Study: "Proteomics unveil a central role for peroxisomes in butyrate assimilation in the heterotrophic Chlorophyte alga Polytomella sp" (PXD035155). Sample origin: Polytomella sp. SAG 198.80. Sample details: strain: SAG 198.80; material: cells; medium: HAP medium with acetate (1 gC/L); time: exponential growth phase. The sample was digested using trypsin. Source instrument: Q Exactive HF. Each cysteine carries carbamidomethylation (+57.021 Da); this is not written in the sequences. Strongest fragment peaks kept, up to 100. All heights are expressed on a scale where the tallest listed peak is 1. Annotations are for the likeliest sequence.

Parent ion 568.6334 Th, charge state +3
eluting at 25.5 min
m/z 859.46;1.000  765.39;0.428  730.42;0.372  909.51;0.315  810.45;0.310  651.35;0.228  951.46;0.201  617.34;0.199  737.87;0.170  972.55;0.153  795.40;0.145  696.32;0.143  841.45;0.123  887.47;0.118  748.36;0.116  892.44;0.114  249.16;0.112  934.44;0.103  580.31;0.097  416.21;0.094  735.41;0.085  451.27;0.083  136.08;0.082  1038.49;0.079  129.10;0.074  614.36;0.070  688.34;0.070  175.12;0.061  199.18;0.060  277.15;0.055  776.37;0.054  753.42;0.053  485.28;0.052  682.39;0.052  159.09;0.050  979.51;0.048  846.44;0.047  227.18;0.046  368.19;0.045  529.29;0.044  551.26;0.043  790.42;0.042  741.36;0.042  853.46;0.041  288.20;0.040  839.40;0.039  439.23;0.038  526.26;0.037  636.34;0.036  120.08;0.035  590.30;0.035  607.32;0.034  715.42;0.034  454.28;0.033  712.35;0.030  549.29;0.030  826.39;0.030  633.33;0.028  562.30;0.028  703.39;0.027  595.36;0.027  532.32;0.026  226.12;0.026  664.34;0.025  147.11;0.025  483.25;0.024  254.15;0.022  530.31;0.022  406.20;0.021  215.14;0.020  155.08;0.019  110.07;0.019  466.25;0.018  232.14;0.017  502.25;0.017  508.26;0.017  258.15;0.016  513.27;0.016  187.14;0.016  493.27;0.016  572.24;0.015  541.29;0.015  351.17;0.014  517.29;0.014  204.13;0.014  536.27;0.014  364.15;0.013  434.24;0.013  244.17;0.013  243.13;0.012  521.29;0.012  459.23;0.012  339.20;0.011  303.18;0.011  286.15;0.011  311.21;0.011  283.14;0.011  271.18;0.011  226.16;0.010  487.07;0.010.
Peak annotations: 136.08 (immonium Y), 159.09 (immonium W), 175.12 (y1), 254.15 (int VPG), 271.18 (y2-NH3), 288.20 (y2), 364.15 (int AEY), 368.19 (int PGVN), 406.20 (int EYI), 434.24 (y3-NH3), 439.23 (int PGVNA), 451.27 (y3), 526.26 (int PGVNAS), 562.30 (y4-H2O), 580.31 (y4), 595.36 (b6), 633.33 (y5-H2O), 651.35 (y5), 735.41 (b8-H2O), 748.36 (y6-NH3), 753.42 (b8), 765.39 (y6), 934.44 (y7-NH3), 951.46 (y7), 1038.49 (y8)
Top hit: KVPGVNASWNAEYIR (99%)
Chemical formula: C77H118N22O22
Explained intensity: 28%
Backbone bonds with an ion: 9 of 14
Protein: Acetyltransferase component of pyruvate dehydrogenase complex (PPAR00522_LOCUS18700, A0A7S0YMC2)
Position in protein: 452-466
Neutral mass: 1702.878 Da
Order taken from the database: K1-N6